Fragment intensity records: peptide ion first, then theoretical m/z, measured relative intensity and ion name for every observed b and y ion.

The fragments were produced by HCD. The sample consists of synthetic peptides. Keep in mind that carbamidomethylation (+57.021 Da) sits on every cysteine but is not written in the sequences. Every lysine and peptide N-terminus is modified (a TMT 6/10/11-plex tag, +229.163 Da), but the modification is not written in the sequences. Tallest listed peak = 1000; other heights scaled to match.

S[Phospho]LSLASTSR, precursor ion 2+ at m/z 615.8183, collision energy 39
175.119=1000 "y1",262.151=150 "y2",363.199=90 "y3"
397.169=270 "b1",450.231=180 "y4",521.268=280 "y5"
634.352=220 "y6",710.369=90 "b4",721.384=390 "y7"
781.406=110 "b5",834.468=320 "y8",868.438=50 "b6"

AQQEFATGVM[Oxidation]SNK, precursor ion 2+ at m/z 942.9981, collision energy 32
301.207=643 "b1",376.276=500 "y1",429.266=643 "b2"
490.319=357 "y2",557.324=500 "b3",577.351=500 "y3"
686.367=1000 "b4",724.386=214 "y4",833.435=786 "b5"
880.476=286 "y6",904.473=786 "b6",981.524=286 "y7"
1005.520=500 "b7",1052.561=214 "y8",1062.542=286 "b8"
1161.610=571 "b9",1199.629=214 "y9",1308.646=71 "b10"
1328.672=143 "y10",1456.730=71 "y11"

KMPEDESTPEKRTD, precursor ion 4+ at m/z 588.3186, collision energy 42
134.045=30 "y1",235.092=50 "y2",294.218=450 "b1^2"
359.738=350 "b2^2",374.729=430 "y4^2",391.194=50 "y3"
472.786=230 "b4^2",487.777=140 "y6^2",530.299=1000 "b5^2"
538.301=40 "y7^2",581.817=190 "y8^2",587.428=120 "b1"
594.820=360 "b6^2",638.336=230 "b7^2",646.338=270 "y9^2"
654.027=50 "b11^3",688.860=100 "b8^2",703.852=100 "y10^2"
718.469=40 "b2",748.451=40 "y4",768.373=40 "y11^2"
801.908=40 "b10^2",816.899=160 "y12^2",877.494=20 "y5"
882.420=70 "y13^2",974.547=70 "y6",1059.591=30 "b5"

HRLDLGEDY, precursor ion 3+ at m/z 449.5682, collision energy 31
182.081=290 "y1",262.169=30 "b2^2",297.108=50 "y2"
367.229=20 "b1",376.224=440 "b4^2",432.766=80 "b5^2"
461.277=280 "b6^2",525.798=420 "b7^2",583.312=1000 "b8^2"
751.441=10 "b4",921.547=20 "b6"

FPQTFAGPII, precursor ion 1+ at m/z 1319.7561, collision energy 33
342.239=90 "y3",377.239=1000 "b1",399.260=60 "y4"
474.291=60 "b2",602.350=350 "b3",617.366=50 "y6"
703.398=560 "b4",718.413=30 "y7",850.466=730 "b5"
921.503=760 "b6",943.525=290 "y9",978.525=610 "b7"
1075.577=50 "b8",1188.661=190 "b9"

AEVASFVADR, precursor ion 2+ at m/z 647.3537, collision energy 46
175.119=1000 "y1",290.146=70 "y2",301.207=260 "b1"
361.183=70 "y3",430.250=630 "b2",460.251=50 "y4"
529.318=380 "b3",600.355=440 "b4",607.320=40 "y5"
687.387=460 "b5",694.352=40 "y6",765.389=50 "y7"
834.456=70 "b6",864.457=70 "y8",933.524=10 "b7"
993.500=30 "y9",1119.588=20 "b9"

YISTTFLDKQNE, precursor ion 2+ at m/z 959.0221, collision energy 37
390.162=10 "y3",393.234=1000 "b1",506.318=420 "b2"
593.350=240 "b3",694.397=160 "b4",747.420=610 "y4"
764.445=130 "b9^2",795.445=190 "b5",828.474=110 "b10^2"
862.447=200 "y5",885.496=90 "b11^2",942.513=140 "b6"
975.531=130 "y6",1055.597=100 "b7",1122.599=110 "y7"
1170.624=270 "b8",1223.647=80 "y8",1324.695=50 "y9"
1411.727=150 "y10",1524.811=80 "y11"

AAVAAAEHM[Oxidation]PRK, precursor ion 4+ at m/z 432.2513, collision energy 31
301.207=90 "b1",305.180=70 "y5^3",315.218=50 "y3^2"
371.873=160 "y7^3",372.244=740 "b2",376.276=120 "y1"
388.736=80 "y4^2",395.552=190 "y8^3",419.231=80 "y9^3"
457.266=460 "y5^2",471.313=1000 "b3",521.787=370 "y6^2"
542.350=830 "b4",557.305=700 "y7^2",592.824=540 "y8^2"
613.387=310 "b5",628.343=280 "y9^2",684.424=90 "b6"
813.467=20 "b7"

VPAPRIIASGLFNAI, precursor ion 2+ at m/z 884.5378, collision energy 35
132.102=30 "y1",203.139=60 "y2",317.182=30 "y3"
329.239=1000 "b1",426.291=20 "b2",464.250=10 "y4"
488.829=30 "b7^2",497.328=50 "b3",524.347=10 "b8^2"
567.863=20 "b9^2",596.374=90 "b10^2",652.916=190 "b11^2"
726.450=240 "b12^2",783.472=450 "b13^2",818.990=130 "b14^2"
1047.688=10 "b8",1174.694=20 "y11",1191.741=30 "b10"
1271.747=20 "y12",1304.825=50 "b11",1342.784=10 "y13"
1439.837=250 "y14",1451.894=20 "b12"

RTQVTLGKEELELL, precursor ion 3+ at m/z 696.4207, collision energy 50
132.102=607 "y1",193.639=286 "b1^2",244.163=214 "b2^2"
245.186=286 "y2",308.192=571 "b3^2",357.727=161 "b4^2"
386.271=536 "b1",408.250=375 "b5^2",464.793=143 "b6^2"
487.319=1000 "b2",493.303=161 "b7^2",580.342=125 "y8^2"
615.378=339 "b3",616.355=161 "y5",671.932=107 "b8^2"
714.446=286 "b4",736.453=161 "b9^2",736.942=71 "y11^2"
800.975=89 "b10^2",815.494=161 "b5",928.578=89 "b6"
985.599=428 "b7",1272.761=36 "y9"

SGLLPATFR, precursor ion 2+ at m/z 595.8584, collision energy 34
175.119=700 "y1",317.202=220 "b1",322.187=80 "y2"
374.224=120 "b2",423.235=30 "y3",487.308=470 "b3"
494.272=20 "y4",591.325=330 "y5",600.392=1000 "b4"
704.409=100 "y6",768.482=180 "b6",817.493=30 "y7"
869.529=150 "b7",874.515=140 "y8",1016.598=70 "b8"